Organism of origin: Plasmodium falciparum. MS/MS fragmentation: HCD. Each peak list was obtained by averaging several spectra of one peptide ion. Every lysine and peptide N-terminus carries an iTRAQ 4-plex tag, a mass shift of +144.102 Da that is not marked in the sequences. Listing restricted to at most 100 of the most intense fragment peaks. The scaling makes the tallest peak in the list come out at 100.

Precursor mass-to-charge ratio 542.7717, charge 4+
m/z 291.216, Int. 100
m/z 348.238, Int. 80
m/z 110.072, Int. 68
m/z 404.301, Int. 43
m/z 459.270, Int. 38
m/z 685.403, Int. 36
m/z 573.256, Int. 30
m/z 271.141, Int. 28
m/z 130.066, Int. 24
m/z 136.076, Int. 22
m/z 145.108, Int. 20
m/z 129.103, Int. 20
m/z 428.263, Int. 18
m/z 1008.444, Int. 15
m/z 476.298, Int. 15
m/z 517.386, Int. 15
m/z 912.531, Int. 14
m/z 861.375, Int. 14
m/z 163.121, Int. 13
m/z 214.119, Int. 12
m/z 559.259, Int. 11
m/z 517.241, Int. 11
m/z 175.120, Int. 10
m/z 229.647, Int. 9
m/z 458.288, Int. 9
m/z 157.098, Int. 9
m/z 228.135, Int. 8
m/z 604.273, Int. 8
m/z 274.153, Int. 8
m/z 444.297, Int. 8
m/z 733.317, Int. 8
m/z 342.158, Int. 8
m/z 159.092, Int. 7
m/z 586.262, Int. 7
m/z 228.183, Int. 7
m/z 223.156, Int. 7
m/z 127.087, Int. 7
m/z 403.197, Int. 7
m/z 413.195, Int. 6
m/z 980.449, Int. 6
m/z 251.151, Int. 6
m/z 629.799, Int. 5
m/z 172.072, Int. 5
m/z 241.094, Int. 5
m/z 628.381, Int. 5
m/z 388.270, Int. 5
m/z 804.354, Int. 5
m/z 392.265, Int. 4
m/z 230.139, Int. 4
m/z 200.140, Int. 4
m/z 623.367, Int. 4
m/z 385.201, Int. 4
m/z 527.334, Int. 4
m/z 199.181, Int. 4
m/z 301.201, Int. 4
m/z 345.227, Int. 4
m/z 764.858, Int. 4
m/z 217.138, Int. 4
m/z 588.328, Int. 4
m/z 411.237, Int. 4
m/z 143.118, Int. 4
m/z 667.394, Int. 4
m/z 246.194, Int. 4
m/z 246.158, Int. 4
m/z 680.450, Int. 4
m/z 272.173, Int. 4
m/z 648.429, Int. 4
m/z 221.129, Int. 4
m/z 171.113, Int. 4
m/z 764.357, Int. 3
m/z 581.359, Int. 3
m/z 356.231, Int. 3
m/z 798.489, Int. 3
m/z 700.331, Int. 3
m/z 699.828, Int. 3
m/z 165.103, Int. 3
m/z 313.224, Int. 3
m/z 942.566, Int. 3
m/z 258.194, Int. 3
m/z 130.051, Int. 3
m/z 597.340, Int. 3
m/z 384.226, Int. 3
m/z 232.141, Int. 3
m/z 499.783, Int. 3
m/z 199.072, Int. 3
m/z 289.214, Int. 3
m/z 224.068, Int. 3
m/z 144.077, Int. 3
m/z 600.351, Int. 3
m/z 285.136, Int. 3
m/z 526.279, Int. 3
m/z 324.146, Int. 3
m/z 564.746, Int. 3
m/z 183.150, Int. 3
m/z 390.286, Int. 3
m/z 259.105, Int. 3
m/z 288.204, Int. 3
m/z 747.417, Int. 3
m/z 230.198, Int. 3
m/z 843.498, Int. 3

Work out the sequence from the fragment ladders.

For precursor m/z 542.7717 and charge 4+: neutral mass 2167.058 Da.

Starting from water plus a proton (19.018), the y series reads from the C-terminus:
y1 291.216: +272.198 = K(+144.10)
y2 348.238: +57.022 = G
y3 476.298: +128.060 = Q
y4 623.367: +147.069 = F
From the end of the y ladder to the whole peptide (MH+): 1544.70 = a gap, not read here

Stepping through the b ions from the N-terminus, beginning from a proton (1.007):
b1 274.153: +273.146 = E with the terminal +144.10
b2 403.197: +129.044 = E
b3 517.241: +114.044 = N
b4 604.273: +87.032 = S
b5 733.317: +129.044 = E
b6 804.354: +71.037 = A
b7 861.375: +57.021 = G
b8 1008.444: +147.069 = F

Between the cleavages of b 1008.444 and y 623.367, by the precursor mass: 537.26 = a gap, not read here

Sequence with mass gaps: EENSEAGF(537.26 Da)FQGK.

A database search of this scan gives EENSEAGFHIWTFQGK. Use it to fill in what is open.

537.26 = HIWT (calculated 537.270)
Total: 2167.058 Da calculated, 2167.058 Da from the precursor.

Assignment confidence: 99%
Marked peaks: y1 (291.216) | y2 (348.238) | immonium H (110.072) | y3-17 (459.270) | b9^2+ (573.256) | intact tag (145.108) | b8 (1008.444) | y3 (476.298) | b7 (861.375) | b3 (517.241) | y3-18 (458.288) | b4 (604.273) | b1 (274.153) | b5 (733.317) | internal GFH (342.158) | immonium W (159.092) | b4-18 (586.262) | internal HI-28 (223.156) | b2 (403.197) | internal AGFH (413.195) | a8 (980.449) | internal HI (251.151) | b10^2+ (629.799) | b6 (804.354) | y3-17^2+ (230.139) | y4 (623.367) | b12-18^2+ isotope (764.858) | a1 (246.158) | b12-18^2+ (764.357) | internal FH (285.136) | b9-17^2+ (564.746)